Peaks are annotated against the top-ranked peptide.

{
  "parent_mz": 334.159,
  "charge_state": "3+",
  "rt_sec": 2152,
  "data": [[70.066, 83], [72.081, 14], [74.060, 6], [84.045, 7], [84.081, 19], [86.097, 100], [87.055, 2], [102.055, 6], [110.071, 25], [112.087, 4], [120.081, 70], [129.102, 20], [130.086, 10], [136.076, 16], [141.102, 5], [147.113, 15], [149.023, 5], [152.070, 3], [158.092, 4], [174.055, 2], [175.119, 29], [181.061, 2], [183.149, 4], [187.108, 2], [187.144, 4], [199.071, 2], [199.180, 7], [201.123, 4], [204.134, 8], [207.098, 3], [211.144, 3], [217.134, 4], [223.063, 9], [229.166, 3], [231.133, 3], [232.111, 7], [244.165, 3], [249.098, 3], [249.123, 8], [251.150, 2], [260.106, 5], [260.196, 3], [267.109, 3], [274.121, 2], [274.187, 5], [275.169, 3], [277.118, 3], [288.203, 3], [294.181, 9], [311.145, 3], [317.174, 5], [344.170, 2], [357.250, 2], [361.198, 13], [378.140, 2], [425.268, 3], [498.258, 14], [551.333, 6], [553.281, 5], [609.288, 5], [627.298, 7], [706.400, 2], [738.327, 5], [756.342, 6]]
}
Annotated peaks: 70.066 (Imm-P), 84.045 (Imm-E-H2O), 102.055 (Imm-E), 110.071 (Imm-H), 112.087 (Imm-R-NH3), 120.081 (Imm-F), 158.092 (y1-NH3+), 175.119 (y1+), 217.134 (a2+), 249.098 (int(EH-H2O)), 249.123 (int(FE-CO)), 267.109 (int(EH)), 277.118 (int(FE)), 344.170 (y2-NH3+), 361.198 (y2+), 498.258 (y3+), 609.288 (y4-H2O+), 627.298 (y4+), 738.327 (y5-H2O+), 756.342 (y5+)
Proposed sequence: PFEEHWR, probability 0.99
Mods: none; Elemental formula: C47H61N13O12; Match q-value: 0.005; Protein match: Succinate dehydrogenase [ubiquinone] flavoprotein subunit, mitochondrial (G4LY63); Location: 603-609; Order taken from the database: P1-F2

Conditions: Sample origin: Schistosoma mansoni. Protease: trypsin.